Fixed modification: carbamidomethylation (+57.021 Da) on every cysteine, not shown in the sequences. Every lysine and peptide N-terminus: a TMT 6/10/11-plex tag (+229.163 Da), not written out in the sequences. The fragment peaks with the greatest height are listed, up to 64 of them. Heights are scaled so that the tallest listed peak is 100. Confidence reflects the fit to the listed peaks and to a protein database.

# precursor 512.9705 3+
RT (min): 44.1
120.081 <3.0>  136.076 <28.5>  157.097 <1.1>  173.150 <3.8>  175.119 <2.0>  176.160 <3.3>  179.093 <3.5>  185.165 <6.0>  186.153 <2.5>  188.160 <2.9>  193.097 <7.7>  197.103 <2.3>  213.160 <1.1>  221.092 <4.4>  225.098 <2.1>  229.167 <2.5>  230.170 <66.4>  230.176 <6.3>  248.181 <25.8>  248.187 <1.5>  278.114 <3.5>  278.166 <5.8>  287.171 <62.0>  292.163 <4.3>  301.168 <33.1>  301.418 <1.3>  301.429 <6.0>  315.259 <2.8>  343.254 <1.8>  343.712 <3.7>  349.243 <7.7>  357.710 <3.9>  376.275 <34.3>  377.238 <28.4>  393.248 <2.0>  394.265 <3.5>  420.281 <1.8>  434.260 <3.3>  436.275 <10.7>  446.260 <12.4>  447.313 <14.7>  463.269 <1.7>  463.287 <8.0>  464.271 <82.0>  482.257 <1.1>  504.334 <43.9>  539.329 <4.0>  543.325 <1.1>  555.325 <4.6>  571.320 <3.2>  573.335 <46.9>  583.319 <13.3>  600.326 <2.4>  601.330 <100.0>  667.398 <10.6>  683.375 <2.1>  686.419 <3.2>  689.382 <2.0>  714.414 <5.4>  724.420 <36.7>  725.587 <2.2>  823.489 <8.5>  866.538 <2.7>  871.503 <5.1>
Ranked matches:
1. FSHLVGYGAK (prob. 99%)
Formula: C67[13C]8H115N15[15N]2O17 | Monoisotopic mass: 1535.8866 Da | Precursor error: +2.0 ppm | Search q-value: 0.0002 | Protein: Mitochondrial intermediate peptidase (Mipep, A6H611) | Residues: 620-629 | Taxon: Mus musculus | Measured neutral mass: 1535.890 Da
Matched peaks: 601.330: b_3; 464.271: b_2; 230.170: intact tag; 573.335: a_3; 504.334: y_3; 724.420: y_5; 376.275: y_1; 301.168: b_3^2; 136.076: immonium Y; 377.238: b_1; 447.313: y_2; 583.319: b_3-H2O; 446.260: b_2-H2O; 436.275: a_2; 667.398: y_4; 823.489: y_6; 193.097: int. GY-CO; 349.243: a_1; 185.165: int. LV-CO; 714.414: b_4; 221.092: int. GY; 292.163: b_3-H2O^2; 357.710: b_4^2; 278.114: int. GYG; 686.419: a_4; 120.081: immonium F; 197.103: int. SH-CO; 225.098: int. SH; 213.160: int. LV; 157.097: int. VG

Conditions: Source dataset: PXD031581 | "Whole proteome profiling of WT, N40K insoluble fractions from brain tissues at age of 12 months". Origin (species): Mus musculus. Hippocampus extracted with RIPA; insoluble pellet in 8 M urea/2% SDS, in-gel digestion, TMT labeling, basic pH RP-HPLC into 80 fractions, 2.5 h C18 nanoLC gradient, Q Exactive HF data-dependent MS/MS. The sample: run type: fraction series; material: hippocampus; time: 12 months of age; extract: RIPA-insoluble fraction (8 M urea, 2% SDS); tmt mix: wild type and N40K transgenic; fraction: 36. The proteins underwent trypsin digestion. Tandem mass spectra were obtained on Q Exactive HF by means of HCD fragmentation.